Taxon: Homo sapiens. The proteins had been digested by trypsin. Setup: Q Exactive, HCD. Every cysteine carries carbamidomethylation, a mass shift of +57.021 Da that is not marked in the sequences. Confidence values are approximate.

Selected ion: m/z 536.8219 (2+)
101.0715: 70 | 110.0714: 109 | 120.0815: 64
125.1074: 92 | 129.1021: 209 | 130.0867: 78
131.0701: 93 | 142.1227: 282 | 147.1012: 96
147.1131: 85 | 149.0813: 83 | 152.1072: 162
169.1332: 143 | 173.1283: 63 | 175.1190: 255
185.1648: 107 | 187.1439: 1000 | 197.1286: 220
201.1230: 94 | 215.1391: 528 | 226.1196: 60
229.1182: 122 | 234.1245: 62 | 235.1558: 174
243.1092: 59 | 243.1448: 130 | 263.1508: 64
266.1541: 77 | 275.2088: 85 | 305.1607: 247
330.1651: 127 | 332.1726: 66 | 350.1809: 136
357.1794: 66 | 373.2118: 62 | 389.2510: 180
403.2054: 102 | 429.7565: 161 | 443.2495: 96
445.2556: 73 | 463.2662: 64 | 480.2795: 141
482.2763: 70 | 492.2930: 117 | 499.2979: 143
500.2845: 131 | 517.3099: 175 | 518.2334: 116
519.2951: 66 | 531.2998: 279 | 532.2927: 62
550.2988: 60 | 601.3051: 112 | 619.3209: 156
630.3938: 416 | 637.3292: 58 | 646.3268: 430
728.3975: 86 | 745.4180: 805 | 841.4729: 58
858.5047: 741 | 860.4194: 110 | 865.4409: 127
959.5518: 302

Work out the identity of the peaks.
mz,ion
101.0715,imm Q
129.1021,y1-H2O
130.0867,y1-NH3
147.1131,y1
187.1439,a2
197.1286,b2-H2O
201.1230,int. LD-CO
215.1391,b2
229.1182,int. LD
243.1092,int. QN
243.1448,int. NK
275.2088,y2
330.1651,int. TLD
357.1794,int. DIQ
373.2118,y6++
389.2510,y3
429.7565,y7++
443.2495,b4
480.2795,y8++
499.2979,y4-H2O
500.2845,y4-NH3
517.3099,y4
630.3938,y5
728.3975,y6-NH3
745.4180,y6
841.4729,y7-NH3
858.5047,y7
959.5518,y8

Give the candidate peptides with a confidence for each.
LTLDIQNKK (very high, 99%)

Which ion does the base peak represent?
The annotation at m/z 187.1439 is a2, which stands for the first 2 residues (LT), charge 1+, minus CO.

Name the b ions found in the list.
b2 and b4.

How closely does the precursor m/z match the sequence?
The calculated value is m/z 536.8217, and the resulting error is +0.4 ppm.

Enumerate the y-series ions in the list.
y1, y2, y3, y4, y5, y6, y7 and y8.